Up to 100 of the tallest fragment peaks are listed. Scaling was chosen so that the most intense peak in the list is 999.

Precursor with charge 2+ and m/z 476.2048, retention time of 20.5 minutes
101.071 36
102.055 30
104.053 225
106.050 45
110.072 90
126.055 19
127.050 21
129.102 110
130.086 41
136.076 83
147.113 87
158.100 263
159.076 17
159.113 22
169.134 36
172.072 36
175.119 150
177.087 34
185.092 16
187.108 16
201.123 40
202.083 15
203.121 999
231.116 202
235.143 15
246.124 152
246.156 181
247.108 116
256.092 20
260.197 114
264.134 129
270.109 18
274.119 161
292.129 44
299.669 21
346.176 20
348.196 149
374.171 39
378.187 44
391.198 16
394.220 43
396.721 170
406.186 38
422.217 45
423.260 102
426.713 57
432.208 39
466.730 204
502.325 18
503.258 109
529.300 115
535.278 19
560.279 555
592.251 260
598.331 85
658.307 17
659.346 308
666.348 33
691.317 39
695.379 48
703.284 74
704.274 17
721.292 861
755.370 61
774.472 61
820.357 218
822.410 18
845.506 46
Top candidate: MVEDAC[Carbamidomethyl]AR
How sure: almost certain, 99%
Other contenders: none found
PTMs: carbamidomethylation on C6; Elemental formula: C36H62N12O14S2; Theoretical neutral mass: 950.3950 Da; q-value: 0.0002; Taxon: Toxoplasma gondii; Observed mass: 950.395 Da; Order not fixed by the main ion series: D4-A5
Fragment assignments: 102.055 -> E immonium, 104.053 -> M immonium, 175.119 -> y1, 203.121 -> a2, 231.116 -> b2, 246.156 -> y2, 406.186 -> y3, 592.251 -> y5, 703.284 -> y6-H2O, 721.292 -> y6, 820.357 -> y7

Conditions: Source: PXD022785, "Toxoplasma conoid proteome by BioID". The sample analysed here came from Toxoplasma gondii RH. Cleavage enzyme: trypsin. What were the spectra measured on? Q Exactive.